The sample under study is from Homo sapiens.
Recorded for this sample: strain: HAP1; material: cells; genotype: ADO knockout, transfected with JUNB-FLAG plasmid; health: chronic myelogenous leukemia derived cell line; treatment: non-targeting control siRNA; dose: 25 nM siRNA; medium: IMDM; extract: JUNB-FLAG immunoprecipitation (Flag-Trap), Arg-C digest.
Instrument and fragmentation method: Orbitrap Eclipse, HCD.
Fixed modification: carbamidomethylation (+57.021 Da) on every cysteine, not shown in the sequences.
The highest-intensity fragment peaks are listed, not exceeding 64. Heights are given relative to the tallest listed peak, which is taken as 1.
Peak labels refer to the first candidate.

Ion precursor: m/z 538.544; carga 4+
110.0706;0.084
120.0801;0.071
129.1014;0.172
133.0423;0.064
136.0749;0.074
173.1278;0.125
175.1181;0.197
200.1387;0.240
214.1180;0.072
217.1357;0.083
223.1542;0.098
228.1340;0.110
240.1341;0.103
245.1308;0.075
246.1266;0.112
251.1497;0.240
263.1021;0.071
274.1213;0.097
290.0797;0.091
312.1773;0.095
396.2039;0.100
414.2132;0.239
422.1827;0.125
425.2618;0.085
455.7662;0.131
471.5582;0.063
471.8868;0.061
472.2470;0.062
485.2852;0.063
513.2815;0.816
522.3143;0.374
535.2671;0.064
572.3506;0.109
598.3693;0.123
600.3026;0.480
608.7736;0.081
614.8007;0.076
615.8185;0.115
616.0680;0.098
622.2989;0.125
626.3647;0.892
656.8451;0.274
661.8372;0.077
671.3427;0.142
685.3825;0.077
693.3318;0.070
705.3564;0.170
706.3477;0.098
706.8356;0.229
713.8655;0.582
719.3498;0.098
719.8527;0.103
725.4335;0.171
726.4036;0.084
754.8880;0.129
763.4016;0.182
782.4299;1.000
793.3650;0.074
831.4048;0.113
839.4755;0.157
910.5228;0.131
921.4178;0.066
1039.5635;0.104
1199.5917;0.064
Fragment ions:
110.07: immonium H
133.04: immonium C(cam)
136.07: immonium Y
175.12: y(1)
200.14: NL-CO internal
214.12: VN internal
223.15: a(2)
228.13: NL internal
246.13: LC-CO internal
251.15: b(2)
274.12: LC internal
290.08: CE internal
312.18: y(2)
396.20: b(3)-H2O
414.21: b(3)
425.26: y(3)
455.77: y(7)++
485.29: a(4)
513.28: b(4)
522.31: y(4)
598.37: a(5)
600.30: y(9)++
626.36: b(5)
656.85: y(10)++
685.38: y(5)
705.36: y(11)-NH3++
713.87: y(11)++
725.43: b(6)
754.89: y(12)-NH3++
763.40: y(12)++
782.43: y(6)
839.48: b(7)
910.52: y(7)
1039.56: y(8)
1199.59: y(9)
Putative IDs:
  HLYVLVNLCEKPYPLHR, firm
PTMs: only the fixed ones
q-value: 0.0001
Protein match: Legumain (LGMN, Q99538)
Residues: 404-420
Protein's organism: Homo sapiens
Observed mass: 2150.147 Da
Residues whose order the peaks leave open: H1-L2